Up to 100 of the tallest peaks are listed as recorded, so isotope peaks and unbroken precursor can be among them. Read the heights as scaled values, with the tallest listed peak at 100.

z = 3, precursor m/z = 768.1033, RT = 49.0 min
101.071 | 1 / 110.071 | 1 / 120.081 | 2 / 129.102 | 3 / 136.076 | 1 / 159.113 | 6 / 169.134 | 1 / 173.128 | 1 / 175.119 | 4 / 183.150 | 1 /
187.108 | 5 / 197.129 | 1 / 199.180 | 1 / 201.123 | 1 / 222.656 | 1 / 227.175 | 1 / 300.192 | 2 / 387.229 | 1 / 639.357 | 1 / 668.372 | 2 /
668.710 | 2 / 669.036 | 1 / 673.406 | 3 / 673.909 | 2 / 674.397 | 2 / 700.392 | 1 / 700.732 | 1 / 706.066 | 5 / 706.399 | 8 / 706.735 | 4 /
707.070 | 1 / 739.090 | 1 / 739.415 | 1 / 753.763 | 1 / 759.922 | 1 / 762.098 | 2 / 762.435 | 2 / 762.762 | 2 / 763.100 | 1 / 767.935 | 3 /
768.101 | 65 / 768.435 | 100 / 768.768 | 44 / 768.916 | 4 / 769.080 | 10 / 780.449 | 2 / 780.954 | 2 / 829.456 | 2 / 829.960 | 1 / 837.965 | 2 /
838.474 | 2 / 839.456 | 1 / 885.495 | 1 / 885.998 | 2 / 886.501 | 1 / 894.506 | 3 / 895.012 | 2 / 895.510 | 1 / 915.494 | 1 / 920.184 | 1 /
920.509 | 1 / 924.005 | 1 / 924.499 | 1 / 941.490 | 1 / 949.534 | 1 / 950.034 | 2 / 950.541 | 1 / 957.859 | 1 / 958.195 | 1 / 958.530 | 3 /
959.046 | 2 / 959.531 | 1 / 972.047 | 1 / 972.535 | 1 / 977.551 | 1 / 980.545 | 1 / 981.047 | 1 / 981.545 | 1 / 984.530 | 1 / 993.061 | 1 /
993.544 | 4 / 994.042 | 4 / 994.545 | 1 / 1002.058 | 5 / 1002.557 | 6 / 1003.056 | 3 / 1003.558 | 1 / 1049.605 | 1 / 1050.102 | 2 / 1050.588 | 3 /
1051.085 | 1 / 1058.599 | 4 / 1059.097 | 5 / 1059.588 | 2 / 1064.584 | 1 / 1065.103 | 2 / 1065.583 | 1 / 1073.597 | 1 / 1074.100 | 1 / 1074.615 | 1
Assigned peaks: 768.435 (precursor+++ 13C), 768.101 (precursor+++), 768.768 (precursor+++ 13C2), 706.399 (y18+++ 13C), 1002.557 (y17++ 13C), 159.113 (a2), 187.108 (b2), 706.066 (y18+++), 1002.058 (y17++), 1059.097 (y18++ 13C), 175.119 (y1), 1058.599 (y18++), 706.735 (y18+++ 13C2), 993.544 (y17-NH3++), 994.042 (y17-NH3++ 13C), 958.530 (y16++), 1003.056 (y17++ 13C2), 894.506 (y15++), 673.406 (y11++), 762.435 (precursor-H2O+++ 13C), 1050.102 (y18-NH3++), 838.474 (y14++ 13C), 895.012 (y15++ 13C), 120.081 (imm F), 674.397 (y5), 762.098 (precursor-H2O+++), 668.710 (y17+++ 13C), 300.192 (b3), 780.954 (y13++ 13C), 950.034 (y16-NH3++), 837.965 (y14++), 668.372 (y17+++), 780.449 (y13++), 829.456 (y14-NH3++), 673.909 (y11++ 13C), 885.998 (y15-NH3++), 993.061 (y17-H2O++), 1064.584 (b19++), 950.541 (y16-NH3++ 13C), 1049.605 (y18-H2O++), 886.501 (y15-NH3++ 13C), 994.545 (y17-NH3++ 13C2), 1003.558 (y17++ 13C3), 895.510 (y15++ 13C2), 222.656 (y3++), 201.123 (int LS), 707.070 (y18+++ 13C3), 1073.597 (y9-NH3), 387.229 (b4), 739.090 (y19+++), 977.551 (y8), 885.495 (y15-H2O++), 949.534 (y16-H2O++), 829.960 (y14-NH3++ 13C), 101.071 (imm Q), 173.128 (int LS-CO)
Best match: SVLSQLDVDRVLGFVTEIRR
Assignment confidence: firm, 99%
Modified residues: none
Precursor error: +3.3 ppm
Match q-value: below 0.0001
Neutral mass: 2301.288 Da
Residues the ladder does not order: V8-D9, R10-L12, G13-V15, T16-E17, I18-R19

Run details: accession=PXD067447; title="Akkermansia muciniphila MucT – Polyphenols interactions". Sample source (organism): Akkermansia muciniphila ATCC BAA-835. Experimental condition: strain: MucT (ATCC BAA-835); material: cells; medium: basal medium; treatment: vehicle control; time: 12 h. Proteins were proteolysed with trypsin. MS instrument: Orbitrap Exploris 480 | fragmentation: HCD.